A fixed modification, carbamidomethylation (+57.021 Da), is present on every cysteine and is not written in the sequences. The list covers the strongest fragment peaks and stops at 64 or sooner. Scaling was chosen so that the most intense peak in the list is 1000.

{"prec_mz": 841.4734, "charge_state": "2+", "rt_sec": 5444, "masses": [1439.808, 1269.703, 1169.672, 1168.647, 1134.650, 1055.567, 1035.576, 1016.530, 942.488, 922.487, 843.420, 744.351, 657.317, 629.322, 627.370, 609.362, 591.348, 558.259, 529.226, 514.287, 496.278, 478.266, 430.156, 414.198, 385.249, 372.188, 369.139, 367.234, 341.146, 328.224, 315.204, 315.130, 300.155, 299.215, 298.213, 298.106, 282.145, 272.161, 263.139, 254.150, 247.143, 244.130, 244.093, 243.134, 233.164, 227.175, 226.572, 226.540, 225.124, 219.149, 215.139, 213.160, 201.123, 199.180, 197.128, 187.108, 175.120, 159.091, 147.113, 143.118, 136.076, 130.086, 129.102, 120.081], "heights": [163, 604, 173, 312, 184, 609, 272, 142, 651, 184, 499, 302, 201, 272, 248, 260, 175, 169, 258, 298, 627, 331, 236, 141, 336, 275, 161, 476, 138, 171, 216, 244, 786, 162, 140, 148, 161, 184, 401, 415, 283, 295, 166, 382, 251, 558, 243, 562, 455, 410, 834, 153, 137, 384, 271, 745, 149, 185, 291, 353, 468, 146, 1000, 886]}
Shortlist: {"ELGITLLVVDAQDKPA": "99%"}
Elemental formula: C75H128N18O25; Calculated monoisotopic mass: 1680.9298 Da; Precursor error: +1.5 ppm; Share of listed intensity explained: 53%; Protein match: Monosaccharide ABC transporter substrate-binding protein, CUT2 family (Ferpe_0154, H9U9W4); Location: 47-62; Taxon: Fervidobacterium pennivorans; Peptide ends: one end was not made by the enzyme; Residues whose order the peaks leave open: E1-L2, A11-D13, P15-A16
Peak assignments:
| m/z | ion |
|---|---|
| 187.108 | y2 |
| 199.180 | int LL-CO |
| 213.160 | int LV |
| 215.139 | a2 |
| 225.124 | b2-H2O |
| 227.175 | int LL |
| 243.134 | b2 |
| 244.093 | int QD |
| 244.130 | int DK |
| 272.161 | a3 |
| 282.145 | b3-H2O |
| 300.155 | b3 |
| 315.130 | int DAQ |
| 315.204 | y3 |
| 328.224 | int ITL |
| 372.188 | int QDK |
| 414.198 | int VDAQ |
| 430.156 | int DAQD |
| 496.278 | b5-H2O |
| 514.287 | b5 |
| 609.362 | b6-H2O |
| 627.370 | b6 |
| 629.322 | y6 |
| 744.351 | y7 |
| 843.420 | y8 |
| 942.488 | y9 |
| 1055.567 | y10 |
| 1168.647 | y11 |
| 1269.703 | y12 |
| 1439.808 | y14 |

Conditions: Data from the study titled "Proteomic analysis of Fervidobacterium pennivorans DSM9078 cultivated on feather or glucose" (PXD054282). Sample from Fervidobacterium pennivorans DSM 9078. The sample: strain: DSM 9078; genome: CP003260. enzyme=trypsin. The instrument was Orbitrap Exploris 480.